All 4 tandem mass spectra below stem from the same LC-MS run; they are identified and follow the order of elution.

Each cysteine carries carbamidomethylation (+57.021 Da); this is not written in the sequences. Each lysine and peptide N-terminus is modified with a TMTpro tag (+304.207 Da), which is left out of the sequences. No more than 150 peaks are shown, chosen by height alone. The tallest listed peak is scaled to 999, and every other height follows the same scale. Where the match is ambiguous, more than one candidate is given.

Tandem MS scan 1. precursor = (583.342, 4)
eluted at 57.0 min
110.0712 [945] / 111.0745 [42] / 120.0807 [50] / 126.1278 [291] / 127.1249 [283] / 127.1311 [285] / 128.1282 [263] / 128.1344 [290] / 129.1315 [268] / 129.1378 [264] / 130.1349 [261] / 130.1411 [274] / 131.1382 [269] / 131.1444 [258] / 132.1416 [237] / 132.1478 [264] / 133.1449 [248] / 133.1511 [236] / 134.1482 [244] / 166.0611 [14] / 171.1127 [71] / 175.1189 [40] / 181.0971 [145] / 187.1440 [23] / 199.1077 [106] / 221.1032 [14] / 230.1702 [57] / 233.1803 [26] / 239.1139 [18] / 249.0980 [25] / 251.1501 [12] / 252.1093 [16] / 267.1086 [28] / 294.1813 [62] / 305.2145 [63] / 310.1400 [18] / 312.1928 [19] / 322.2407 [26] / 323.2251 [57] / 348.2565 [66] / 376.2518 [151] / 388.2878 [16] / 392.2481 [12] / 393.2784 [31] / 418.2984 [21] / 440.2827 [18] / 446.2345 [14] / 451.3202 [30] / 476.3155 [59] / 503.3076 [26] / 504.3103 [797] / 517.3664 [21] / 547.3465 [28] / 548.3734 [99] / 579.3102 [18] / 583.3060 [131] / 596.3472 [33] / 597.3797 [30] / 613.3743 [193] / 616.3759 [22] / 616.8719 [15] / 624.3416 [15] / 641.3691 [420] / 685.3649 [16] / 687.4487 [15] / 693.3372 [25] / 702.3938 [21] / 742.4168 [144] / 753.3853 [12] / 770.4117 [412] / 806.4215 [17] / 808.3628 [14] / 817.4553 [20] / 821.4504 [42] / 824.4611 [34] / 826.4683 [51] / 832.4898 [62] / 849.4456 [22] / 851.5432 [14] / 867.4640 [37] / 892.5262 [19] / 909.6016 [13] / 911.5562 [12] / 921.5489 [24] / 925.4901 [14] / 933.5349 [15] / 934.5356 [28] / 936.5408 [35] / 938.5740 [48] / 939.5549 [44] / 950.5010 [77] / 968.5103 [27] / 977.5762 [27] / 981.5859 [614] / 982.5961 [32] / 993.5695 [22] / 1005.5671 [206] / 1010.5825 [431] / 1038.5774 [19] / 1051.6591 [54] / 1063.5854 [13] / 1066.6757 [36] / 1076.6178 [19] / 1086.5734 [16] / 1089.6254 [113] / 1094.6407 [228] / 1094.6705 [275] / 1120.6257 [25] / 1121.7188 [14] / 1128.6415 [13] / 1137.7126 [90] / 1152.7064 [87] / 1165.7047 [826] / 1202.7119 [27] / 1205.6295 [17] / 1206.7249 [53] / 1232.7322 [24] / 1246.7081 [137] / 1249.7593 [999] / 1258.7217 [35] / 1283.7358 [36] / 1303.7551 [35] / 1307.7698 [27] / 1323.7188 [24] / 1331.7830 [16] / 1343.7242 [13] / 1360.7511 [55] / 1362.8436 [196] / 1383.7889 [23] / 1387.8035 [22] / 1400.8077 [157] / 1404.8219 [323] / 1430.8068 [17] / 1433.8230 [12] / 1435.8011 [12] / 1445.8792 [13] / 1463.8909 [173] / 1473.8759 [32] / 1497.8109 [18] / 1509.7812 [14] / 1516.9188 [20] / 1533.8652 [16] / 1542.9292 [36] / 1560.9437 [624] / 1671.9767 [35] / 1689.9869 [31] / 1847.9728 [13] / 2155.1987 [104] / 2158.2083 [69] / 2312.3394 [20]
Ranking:
1) AQHEPTLPTLSFRPK: confident, 99%
Ions assigned:
imm. H	110.0712
imm. H isotope	111.0745
imm. F	120.0807
reporter	126.1278
reporter	127.1249
reporter	127.1311
reporter	128.1282
reporter	128.1344
reporter	129.1315
reporter	129.1378
reporter	130.1349
reporter	130.1411
reporter	131.1382
reporter	131.1444
reporter	132.1416
reporter	132.1478
reporter	133.1449
reporter	133.1511
reporter	134.1482
int. PT-CO	171.1127
int. PT-H2O	181.0971
int. PT	199.1077
int. HE-CO	239.1139
int. HE-H2O	249.0980
int. HE	267.1086
int. PTL-H2O	294.1813
tag ion	305.2145
int. PTL	312.1928
a1	348.2565
b1	376.2518
y1	451.3202
a2	476.3155
b2	504.3103
y2	548.3734
a3	613.3743
y8-H2O++	616.3759
y8-H2O++ isotope	616.8719
b3-NH3	624.3416
b3	641.3691
y3-NH3	687.4487
int. PTLSFR	702.3938
a4	742.4168
b4-NH3	753.3853
b4	770.4117
y4	851.5432
b5	867.4640
y5-NH3	921.5489
y5	938.5740
b6-H2O	950.5010
b6	968.5103
y6	1051.6591
b7-H2O	1063.5854
y7	1152.7064
y8-NH3	1232.7322
y8	1249.7593
y9	1362.8436
y10-H2O	1445.8792
y10	1463.8909
y11-H2O	1542.9292
y11	1560.9437
y12-H2O	1671.9767
y12	1689.9869

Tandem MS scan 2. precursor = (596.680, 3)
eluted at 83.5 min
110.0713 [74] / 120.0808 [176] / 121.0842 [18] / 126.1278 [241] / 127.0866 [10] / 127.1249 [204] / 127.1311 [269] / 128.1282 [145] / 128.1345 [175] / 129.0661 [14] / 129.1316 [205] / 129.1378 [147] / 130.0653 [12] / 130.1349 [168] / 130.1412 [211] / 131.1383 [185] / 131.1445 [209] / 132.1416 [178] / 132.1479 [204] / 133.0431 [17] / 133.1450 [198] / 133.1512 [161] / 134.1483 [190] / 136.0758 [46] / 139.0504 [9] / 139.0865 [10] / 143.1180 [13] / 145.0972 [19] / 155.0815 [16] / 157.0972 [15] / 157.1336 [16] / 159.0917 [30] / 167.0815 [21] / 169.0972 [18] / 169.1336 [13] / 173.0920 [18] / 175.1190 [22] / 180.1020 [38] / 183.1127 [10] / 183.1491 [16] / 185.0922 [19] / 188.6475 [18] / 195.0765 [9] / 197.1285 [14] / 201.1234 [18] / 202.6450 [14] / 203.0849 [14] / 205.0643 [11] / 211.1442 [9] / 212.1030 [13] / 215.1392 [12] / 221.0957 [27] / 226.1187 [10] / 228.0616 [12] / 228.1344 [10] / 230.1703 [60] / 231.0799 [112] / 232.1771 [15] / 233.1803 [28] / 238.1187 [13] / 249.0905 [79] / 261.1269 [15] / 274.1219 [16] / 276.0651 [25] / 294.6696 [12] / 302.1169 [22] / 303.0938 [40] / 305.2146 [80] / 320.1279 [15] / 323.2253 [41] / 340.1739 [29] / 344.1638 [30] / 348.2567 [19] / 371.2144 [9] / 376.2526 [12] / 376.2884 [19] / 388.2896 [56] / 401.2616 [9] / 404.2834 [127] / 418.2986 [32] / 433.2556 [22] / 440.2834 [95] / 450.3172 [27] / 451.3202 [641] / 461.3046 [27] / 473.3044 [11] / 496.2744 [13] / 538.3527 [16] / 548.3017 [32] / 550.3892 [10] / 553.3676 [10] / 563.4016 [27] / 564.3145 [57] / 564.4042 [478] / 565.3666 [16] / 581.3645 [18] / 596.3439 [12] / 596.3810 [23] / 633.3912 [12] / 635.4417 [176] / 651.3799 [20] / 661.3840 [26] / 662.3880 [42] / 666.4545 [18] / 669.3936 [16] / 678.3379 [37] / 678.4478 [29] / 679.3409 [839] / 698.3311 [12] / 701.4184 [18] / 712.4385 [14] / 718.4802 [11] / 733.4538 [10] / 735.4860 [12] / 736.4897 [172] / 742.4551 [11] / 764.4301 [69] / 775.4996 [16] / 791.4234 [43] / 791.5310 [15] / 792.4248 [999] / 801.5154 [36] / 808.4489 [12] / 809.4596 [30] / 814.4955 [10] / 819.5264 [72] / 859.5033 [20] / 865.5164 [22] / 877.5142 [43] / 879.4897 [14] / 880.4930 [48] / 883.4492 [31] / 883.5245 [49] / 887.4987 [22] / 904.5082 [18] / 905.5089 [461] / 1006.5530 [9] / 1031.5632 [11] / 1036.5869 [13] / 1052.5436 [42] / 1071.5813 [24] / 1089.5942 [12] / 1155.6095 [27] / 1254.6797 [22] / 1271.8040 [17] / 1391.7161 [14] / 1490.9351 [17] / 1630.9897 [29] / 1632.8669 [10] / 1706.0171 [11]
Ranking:
1) VCDLIM(ox)TAIK: confident, 99%
Ions assigned:
reporter	126.1278
reporter	127.1249
reporter	127.1311
reporter	128.1282
reporter	128.1345
reporter	129.1316
reporter	129.1378
reporter	130.1349
reporter	130.1412
reporter	131.1383
reporter	131.1445
reporter	132.1416
reporter	132.1479
imm. C(cam)	133.0431
reporter	133.1450
reporter	133.1512
reporter	134.1483
int. TA-CO	145.0972
int. TA-H2O	155.0815
int. TA	173.0920
int. M(ox)T-CO	221.0957
int. M(ox)T-H2O	231.0799
int. M(ox)T	249.0905
int. IM(ox)	261.1269
int. CD	276.0651
int. M(ox)TA-H2O	302.1169
tag ion	305.2146
int. M(ox)TA	320.1279
a1	376.2884
b1	404.2834
y1	451.3202
b2	564.3145
y2	564.4042
y3	635.4417
b3	679.3409
y4-H2O	718.4802
y4	736.4897
a4	764.4301
b4	792.4248
y5-CH4SO	819.5264
y5-H2O	865.5164
a5	877.5142
y5	883.5245
b5-H2O	887.4987
b5	905.5089
b6	1052.5436
b7-CH4SO	1089.5942

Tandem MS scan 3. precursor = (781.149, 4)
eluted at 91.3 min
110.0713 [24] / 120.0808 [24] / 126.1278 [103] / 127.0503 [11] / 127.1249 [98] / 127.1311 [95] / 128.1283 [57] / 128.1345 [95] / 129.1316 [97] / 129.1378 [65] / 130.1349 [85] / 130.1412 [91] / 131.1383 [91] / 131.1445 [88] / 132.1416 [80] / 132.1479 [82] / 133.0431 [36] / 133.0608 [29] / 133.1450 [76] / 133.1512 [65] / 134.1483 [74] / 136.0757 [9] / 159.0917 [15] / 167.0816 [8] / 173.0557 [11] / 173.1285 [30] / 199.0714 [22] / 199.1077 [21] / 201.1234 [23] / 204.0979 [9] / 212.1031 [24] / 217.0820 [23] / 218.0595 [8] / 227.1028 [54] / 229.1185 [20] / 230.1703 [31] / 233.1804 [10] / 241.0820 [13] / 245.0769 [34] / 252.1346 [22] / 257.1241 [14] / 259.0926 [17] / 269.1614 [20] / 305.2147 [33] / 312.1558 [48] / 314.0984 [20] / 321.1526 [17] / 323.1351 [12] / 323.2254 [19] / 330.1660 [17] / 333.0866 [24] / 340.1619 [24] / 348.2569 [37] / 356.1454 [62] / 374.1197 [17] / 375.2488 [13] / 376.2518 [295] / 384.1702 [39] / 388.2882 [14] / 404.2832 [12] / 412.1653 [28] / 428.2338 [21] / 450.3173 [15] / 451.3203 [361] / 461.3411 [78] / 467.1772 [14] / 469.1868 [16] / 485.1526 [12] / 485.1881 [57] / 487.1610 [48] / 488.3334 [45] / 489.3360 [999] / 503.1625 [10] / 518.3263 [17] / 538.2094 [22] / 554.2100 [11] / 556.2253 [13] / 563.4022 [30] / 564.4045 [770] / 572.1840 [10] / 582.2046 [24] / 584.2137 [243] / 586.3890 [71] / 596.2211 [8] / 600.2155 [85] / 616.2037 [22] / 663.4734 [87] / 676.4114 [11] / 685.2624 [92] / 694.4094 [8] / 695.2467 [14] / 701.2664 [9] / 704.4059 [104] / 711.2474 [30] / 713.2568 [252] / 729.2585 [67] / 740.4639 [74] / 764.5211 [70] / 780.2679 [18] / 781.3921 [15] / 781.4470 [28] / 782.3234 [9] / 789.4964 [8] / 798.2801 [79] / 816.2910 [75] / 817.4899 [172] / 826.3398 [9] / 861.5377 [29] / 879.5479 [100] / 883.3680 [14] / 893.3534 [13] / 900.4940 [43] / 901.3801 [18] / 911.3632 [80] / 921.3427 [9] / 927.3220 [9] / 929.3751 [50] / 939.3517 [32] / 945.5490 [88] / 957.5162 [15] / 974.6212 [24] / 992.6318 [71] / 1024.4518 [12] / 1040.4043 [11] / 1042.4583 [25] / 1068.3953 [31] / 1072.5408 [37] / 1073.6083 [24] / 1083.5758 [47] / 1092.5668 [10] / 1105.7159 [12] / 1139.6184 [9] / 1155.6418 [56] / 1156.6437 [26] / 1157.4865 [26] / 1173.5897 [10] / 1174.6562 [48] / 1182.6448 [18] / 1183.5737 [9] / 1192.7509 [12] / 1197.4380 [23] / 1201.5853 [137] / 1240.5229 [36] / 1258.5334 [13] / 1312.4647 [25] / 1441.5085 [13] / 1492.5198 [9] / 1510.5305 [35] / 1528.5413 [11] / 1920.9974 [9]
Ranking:
1) AIPPGCGDEPEEEDESILDTVIK: confident, 99%
Ions assigned:
reporter	126.1278
reporter	127.1249
reporter	127.1311
reporter	128.1283
reporter	128.1345
reporter	129.1316
reporter	129.1378
reporter	130.1349
reporter	130.1412
reporter	131.1383
reporter	131.1445
reporter	132.1416
reporter	132.1479
imm. C(cam)	133.0431
reporter	133.1450
reporter	133.1512
reporter	134.1483
int. GD	173.0557
int. SI-CO	173.1285
int. ES-H2O	199.0714
int. EP-CO	199.1077
int. SI	201.1234
int. ES	217.0820
int. GC	218.0595
int. EP	227.1028
int. LD	229.1185
int. EE-H2O	241.0820
int. DE	245.0769
int. PPG	252.1346
int. EE	259.0926
tag ion	305.2147
int. ESI-H2O	312.1558
int. ESI	330.1660
int. CGD	333.0866
a1	348.2569
int. EPE	356.1454
int. EED	374.1197
b1	376.2518
int. PPGC	412.1653
y1	451.3203
a2	461.3411
int. PPGCG	469.1868
int. EPEE	485.1881
int. PGCGD	487.1610
b2	489.3360
int. EEED	503.1625
y2	564.4045
int. PPGCGD	584.2137
b3	586.3890
int. PEEED	600.2155
int. PGCGDE	616.2037
y3	663.4734
int. PEEEDE	729.2585
b5	740.4639
y4	764.5211
y5-H2O	861.5377
y5	879.5479
b6	900.4940
b7	957.5162
y6-H2O	974.6212
y6	992.6318
b8	1072.5408
y7	1105.7159
a9	1173.5897
b9-H2O	1183.5737
y8	1192.7509
b9	1201.5853
y14	1920.9974

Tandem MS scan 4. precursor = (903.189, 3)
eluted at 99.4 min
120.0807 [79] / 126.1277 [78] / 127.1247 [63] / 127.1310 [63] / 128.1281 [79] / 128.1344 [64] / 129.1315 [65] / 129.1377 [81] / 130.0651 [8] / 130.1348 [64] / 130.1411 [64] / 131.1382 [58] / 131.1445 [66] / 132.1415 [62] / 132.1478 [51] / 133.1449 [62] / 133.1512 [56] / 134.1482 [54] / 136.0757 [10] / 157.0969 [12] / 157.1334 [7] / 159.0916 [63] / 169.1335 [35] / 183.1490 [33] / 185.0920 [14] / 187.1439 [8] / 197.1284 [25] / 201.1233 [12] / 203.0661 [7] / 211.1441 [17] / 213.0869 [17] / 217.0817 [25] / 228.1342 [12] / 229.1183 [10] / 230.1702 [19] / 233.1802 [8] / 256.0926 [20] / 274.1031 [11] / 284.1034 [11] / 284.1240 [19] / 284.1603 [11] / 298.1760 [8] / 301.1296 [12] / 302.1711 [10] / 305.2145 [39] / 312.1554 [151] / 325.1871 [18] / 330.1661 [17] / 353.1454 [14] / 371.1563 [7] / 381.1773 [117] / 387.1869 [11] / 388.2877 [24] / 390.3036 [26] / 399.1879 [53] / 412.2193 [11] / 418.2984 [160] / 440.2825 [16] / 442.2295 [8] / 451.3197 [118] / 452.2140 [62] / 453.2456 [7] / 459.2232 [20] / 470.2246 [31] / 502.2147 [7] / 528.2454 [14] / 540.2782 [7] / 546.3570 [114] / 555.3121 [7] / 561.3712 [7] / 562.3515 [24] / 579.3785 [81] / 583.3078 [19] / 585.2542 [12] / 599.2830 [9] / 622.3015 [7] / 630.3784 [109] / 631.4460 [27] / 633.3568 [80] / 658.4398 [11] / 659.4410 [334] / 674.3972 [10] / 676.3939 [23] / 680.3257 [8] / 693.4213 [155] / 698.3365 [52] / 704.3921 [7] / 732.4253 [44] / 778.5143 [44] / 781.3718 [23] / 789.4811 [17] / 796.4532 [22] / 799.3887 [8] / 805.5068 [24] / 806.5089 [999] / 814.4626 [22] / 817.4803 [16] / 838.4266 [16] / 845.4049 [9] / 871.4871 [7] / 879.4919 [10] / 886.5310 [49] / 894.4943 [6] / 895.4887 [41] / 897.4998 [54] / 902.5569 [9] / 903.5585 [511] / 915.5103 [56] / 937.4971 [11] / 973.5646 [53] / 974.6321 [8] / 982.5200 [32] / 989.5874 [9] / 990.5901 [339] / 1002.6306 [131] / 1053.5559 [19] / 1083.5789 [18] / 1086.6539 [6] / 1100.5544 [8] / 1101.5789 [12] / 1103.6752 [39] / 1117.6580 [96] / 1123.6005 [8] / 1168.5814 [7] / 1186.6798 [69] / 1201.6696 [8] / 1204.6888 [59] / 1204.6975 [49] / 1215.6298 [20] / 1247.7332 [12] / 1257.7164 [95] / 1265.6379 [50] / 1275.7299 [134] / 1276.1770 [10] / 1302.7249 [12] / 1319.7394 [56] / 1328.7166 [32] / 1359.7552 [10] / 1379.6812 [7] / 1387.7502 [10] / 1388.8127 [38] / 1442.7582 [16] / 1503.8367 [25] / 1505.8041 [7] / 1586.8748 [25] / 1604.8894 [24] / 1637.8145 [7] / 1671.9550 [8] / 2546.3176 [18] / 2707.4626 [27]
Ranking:
1) IQIFPVDSAIDTISPLNQK: confident, 99%
Ions assigned:
imm. F	120.0807
reporter	126.1277
reporter	127.1247
reporter	127.1310
reporter	128.1281
reporter	128.1344
reporter	129.1315
reporter	129.1377
reporter	130.1348
reporter	130.1411
reporter	131.1382
reporter	131.1445
reporter	132.1415
reporter	132.1478
reporter	133.1449
reporter	133.1512
reporter	134.1482
int. SP-CO	157.0969
int. PV-CO	169.1335
int. PL-CO	183.1490
int. SP	185.0920
int. PV	197.1284
int. IS	201.1233
int. DS	203.0661
int. PL	211.1441
int. DT	217.0817
int. LN	228.1342
int. ID	229.1183
int. DSA-H2O	256.0926
int. DSA	274.1031
int. TIS-H2O	284.1603
int. ISP	298.1760
int. TIS	302.1711
tag ion	305.2145
int. PVD	312.1554
int. PLN	325.1871
int. IDT	330.1661
int. DSAI	387.1869
a1	390.3036
int. PVDS	399.1879
int. SPLN	412.2193
b1	418.2984
y1	451.3197
int. PLNQ	453.2456
int. FPVD	459.2232
int. PVDSA	470.2246
b2	546.3570
y2-H2O	561.3712
y2-NH3	562.3515
y2	579.3785
int. PVDSAI	583.3078
a3	631.4460
b3	659.4410
y3-NH3	676.3939
y3	693.4213
a4	778.5143
b4-NH3	789.4811
b4	806.5089
b5-NH3	886.5310
y14-NH3++	894.4943
y6-NH3	973.5646
a6	974.6321
y6	990.5901
b6	1002.6306
y7-NH3	1086.6539
y7	1103.6752
b7	1117.6580
b8-H2O	1186.6798
b8	1204.6888
a9	1247.7332
b9-H2O	1257.7164
b9	1275.7299
y9-NH3	1302.7249
y9	1319.7394
b10	1388.8127
b11	1503.8367
b12-H2O	1586.8748
b12	1604.8894

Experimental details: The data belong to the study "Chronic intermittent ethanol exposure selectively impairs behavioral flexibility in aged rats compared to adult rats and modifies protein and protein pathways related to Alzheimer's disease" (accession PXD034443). Biological source: Rattus norvegicus. Sample details: material: hippocampus; time: young adult (8 weeks old at start); tmt mix: ethanol gavage and water gavage rats; fraction: 13. enzyme=trypsin. Mass spectrometer used: Q Exactive HF.